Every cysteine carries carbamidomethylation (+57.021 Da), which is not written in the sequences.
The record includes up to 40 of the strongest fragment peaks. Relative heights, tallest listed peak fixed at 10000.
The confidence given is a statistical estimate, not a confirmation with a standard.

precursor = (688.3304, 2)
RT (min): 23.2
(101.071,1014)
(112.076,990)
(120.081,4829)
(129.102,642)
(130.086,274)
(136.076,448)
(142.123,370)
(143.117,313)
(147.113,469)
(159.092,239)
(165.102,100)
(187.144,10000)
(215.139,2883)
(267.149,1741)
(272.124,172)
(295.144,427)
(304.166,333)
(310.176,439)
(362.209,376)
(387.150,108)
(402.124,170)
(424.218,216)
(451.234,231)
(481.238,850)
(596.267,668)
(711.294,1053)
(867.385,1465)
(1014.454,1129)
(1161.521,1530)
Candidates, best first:
  TIFFK(+27.99)DDGNYK (fairly high, 90%)
Modifications: formylation on K5
Error: +0.5 ppm
Intensity explained: 91%
Cleavages seen: 9 of 10
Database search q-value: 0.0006
Protein: Green fluorescent protein (GFP, P42212)
Location: 97-107
Order taken from the database: T1-I2
Labelled peaks:
(101.071,1014) <unknown>
(112.076,990) <unknown>
(120.081,4829) <imm. F>
(129.102,642) <y1-18>
(130.086,274) <y1-17>
(136.076,448) <imm. Y>
(142.123,370) <unknown>
(143.117,313) <unknown>
(147.113,469) <y1>
(159.092,239) <unknown>
(165.102,100) <unknown>
(187.144,10000) <a2>
(215.139,2883) <b2>
(267.149,1741) <internal-FF-28>
(272.124,172) <internal-K(+27.99)D>
(295.144,427) <internal-FF>
(304.166,333) <internal-FK(+27.99)>
(310.176,439) <y2>
(362.209,376) <b3>
(387.150,108) <internal-K(+27.99)DD>
(402.124,170) <internal-DDGN>
(424.218,216) <y3>
(451.234,231) <internal-FFK(+27.99)>
(481.238,850) <y4>
(596.267,668) <y5>
(711.294,1053) <y6>
(867.385,1465) <y7>
(1014.454,1129) <y8>
(1161.521,1530) <y9>

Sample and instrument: In terms of species, the sample is from Homo sapiens. Sample conditions: strain: HEK293T; material: cell lysate; genotype: transient expression of GFP; treatment: GFP bait (control); medium: DMEM with 10% fetal bovine serum; extract: GFP-Trap pulldown. Proteins were subjected to digestion with trypsin. Mass spectrometer: Orbitrap Fusion Lumos. Fragmentation method: HCD.